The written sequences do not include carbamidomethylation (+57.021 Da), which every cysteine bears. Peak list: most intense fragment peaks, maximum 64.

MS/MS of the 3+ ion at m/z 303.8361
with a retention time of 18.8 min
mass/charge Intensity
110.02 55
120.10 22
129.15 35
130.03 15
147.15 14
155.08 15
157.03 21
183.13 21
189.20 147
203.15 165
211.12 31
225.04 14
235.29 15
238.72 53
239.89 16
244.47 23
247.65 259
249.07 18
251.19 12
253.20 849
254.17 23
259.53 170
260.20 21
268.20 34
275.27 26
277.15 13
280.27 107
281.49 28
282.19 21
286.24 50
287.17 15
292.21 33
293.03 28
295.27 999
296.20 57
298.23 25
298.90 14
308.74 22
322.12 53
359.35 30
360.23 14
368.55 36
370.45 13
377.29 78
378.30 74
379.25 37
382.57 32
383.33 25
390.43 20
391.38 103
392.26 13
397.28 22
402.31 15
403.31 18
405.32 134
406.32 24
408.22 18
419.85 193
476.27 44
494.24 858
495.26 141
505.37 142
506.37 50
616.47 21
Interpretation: (+26)-AGIHPNFK
ID confidence: moderate, 75%
Close rivals: nothing close
Assignments: {"110.02": "H immonium", "120.10": "F immonium", "203.15": "b4^2", "253.20": "y4^2", "268.20": "b3", "405.32": "b4", "406.32": "b4 M+1", "505.37": "y4", "506.37": "y4 M+1"}

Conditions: Sampled organism(s): Bacillus subtilis subsp. subtilis str. 168. The sample: strain: 168 trp+; material: cells (intracellular proteins); extract: Lys-C digest; method: LTQ Orbitrap Elite, CID. Peptides were fragmented with CID. The fragment scans are low resolution (about ±0.5 m/z).